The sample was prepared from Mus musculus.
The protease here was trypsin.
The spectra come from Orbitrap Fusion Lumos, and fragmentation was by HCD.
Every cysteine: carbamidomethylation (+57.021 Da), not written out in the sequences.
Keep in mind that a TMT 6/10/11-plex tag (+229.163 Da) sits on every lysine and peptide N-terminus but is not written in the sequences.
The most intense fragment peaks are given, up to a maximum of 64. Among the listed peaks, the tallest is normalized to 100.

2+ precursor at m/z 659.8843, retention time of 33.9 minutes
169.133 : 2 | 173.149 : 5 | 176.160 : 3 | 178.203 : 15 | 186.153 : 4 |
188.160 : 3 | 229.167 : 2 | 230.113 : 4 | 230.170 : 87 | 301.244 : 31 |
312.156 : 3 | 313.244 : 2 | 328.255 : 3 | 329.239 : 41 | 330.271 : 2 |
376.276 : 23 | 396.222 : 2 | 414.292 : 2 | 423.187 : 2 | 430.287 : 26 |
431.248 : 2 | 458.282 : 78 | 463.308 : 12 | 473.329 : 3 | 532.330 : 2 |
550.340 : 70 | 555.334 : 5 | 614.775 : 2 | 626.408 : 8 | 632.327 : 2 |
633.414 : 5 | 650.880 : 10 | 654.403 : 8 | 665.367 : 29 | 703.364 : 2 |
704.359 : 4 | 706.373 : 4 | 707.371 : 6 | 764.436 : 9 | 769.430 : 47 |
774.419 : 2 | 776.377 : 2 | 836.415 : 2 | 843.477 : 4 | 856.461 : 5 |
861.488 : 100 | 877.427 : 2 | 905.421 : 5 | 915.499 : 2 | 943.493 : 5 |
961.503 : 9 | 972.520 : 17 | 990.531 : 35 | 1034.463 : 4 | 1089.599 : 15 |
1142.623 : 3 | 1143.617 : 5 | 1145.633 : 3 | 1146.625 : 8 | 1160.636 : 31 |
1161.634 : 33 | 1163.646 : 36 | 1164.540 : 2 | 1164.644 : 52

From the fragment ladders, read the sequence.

Since the precursor at m/z 659.8843 has charge 2+, its neutral mass is 1317.754 Da.

We read the y series from the C-terminus, starting from water plus a proton (19.018):
y1 376.276: +357.258 = K(+229.16)
y2 463.308: +87.032 = S
y3 550.340: +87.032 = S
y4 665.367: +115.027 = D
y5 764.436: +99.069 = V
y6 861.488: +97.052 = P
y7 990.531: +129.043 = E
Remainder from the last y ion to MH+: 328.23 = V with the terminal +229.16

b ladder from the N-terminus, baseline proton = 1.007:
b1 329.239: +328.232 = V with the terminal +229.16
b2 458.282: +129.043 = E
b3 555.334: +97.052 = P
b4 654.403: +99.069 = V
b5 769.430: +115.027 = D
b6 856.461: +87.031 = S
b7 943.493: +87.032 = S
Interval from the last b ion to the full peptide (MH+ less H2O): 357.26 = K(+229.16)

The assignment is VEPVDSSK, and calculation gives its mass as 1317.755 Da.

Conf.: very strong, 99%
Annotated peaks:
y6	861.488
cleaved tag	230.170
b2	458.282
y3	550.340
b5	769.430
b1	329.239
y7	990.531
a1	301.244
y4	665.367
a2	430.287
y1	376.276
y7-H2O	972.520
y2	463.308
parent-H2O++	650.880
y5	764.436
b4	654.403
a4	626.408
b3	555.334
b7	943.493
b6	856.461
y6-H2O	843.477
internal PVD	312.156
y3-H2O	532.330
a7	915.499
y6++	431.248